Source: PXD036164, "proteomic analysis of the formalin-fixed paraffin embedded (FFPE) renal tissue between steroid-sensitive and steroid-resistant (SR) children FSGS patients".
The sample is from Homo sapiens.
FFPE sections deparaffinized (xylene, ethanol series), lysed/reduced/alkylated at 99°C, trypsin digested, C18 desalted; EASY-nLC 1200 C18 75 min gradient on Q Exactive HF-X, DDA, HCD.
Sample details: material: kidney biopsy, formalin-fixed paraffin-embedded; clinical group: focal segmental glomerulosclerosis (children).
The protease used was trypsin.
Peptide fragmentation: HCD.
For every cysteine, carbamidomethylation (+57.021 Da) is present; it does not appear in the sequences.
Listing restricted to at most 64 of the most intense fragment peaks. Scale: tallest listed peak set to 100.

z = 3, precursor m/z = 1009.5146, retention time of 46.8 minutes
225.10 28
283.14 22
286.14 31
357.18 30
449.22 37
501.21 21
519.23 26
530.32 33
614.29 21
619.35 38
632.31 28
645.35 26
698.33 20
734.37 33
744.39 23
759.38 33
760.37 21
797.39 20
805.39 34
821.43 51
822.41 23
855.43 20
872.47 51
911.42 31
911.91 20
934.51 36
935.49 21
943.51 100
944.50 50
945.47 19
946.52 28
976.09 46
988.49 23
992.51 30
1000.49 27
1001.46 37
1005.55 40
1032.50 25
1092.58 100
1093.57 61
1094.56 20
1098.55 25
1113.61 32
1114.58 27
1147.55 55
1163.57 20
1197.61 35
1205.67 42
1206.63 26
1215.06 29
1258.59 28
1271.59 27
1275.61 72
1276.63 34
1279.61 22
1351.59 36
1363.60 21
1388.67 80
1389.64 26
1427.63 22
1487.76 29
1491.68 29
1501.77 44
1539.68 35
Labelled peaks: none made
Candidates, best first: not identified
Neutral mass: 3025.522 Da